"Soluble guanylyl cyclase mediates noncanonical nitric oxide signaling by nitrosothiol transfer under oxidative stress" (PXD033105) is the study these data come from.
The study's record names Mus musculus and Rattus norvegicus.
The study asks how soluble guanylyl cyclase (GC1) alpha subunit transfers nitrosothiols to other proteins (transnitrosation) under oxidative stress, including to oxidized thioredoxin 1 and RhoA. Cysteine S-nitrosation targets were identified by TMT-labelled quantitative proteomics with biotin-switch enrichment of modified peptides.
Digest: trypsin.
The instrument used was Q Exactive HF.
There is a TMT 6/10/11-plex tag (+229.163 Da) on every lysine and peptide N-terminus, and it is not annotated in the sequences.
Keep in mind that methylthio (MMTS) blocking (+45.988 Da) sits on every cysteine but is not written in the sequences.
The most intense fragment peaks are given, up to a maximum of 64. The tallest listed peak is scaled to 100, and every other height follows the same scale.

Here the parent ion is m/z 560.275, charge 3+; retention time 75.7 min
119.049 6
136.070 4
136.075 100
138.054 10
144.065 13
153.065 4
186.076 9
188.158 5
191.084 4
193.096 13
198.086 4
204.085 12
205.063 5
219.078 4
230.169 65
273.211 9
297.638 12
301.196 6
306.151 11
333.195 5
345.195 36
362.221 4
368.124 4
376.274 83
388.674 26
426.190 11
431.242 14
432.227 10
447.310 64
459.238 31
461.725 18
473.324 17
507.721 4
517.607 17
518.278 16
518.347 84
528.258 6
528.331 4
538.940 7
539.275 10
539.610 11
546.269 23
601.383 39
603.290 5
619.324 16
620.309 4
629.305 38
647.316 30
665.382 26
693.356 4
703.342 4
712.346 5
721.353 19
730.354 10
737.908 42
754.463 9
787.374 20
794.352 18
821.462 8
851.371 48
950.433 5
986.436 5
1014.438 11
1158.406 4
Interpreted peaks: 376.274: y1, 447.310: y2, 518.347: y3, 665.382: y4, 333.195: y4++, 345.195: b1, 459.238: b2, 546.269: b3, 647.316: b4, 794.352: b5, 851.371: b6, 1014.438: b7, 601.383: y4-CH4SO, 301.196: y4-CH4SO++, 821.462: y6-CH4SO, 528.258: b3-H2O, 629.305: b4-H2O, 730.354: b5-CH4SO, 787.374: b6-CH4SO, 950.433: b7-CH4SO, 431.242: a2, 518.278: a3, 619.324: a4, 986.436: a7, 538.940: precursor-CH4SO+++, 191.084: internal M(+15.99)A-CO, 205.063: internal M(+15.99)G, 219.078: internal M(+15.99)A, 368.124: internal M(+15.99)GY, 136.075: immonium Y, 230.169: tag ion, 539.275: precursor-CH4SO+++ 13C, 539.610: precursor-CH4SO+++ 13C2
Best match: DNSTM(+15.99)GYM(+15.99)AAK (near certain)
Mods: oxidation on M5 and oxidation on M8 | Molecular formula: C64[13C]8H117N15[15N]2O24S2 | Calculated monoisotopic mass: 1677.8108 Da | Neutral mass: 1677.803 Da | Order taken from the database: none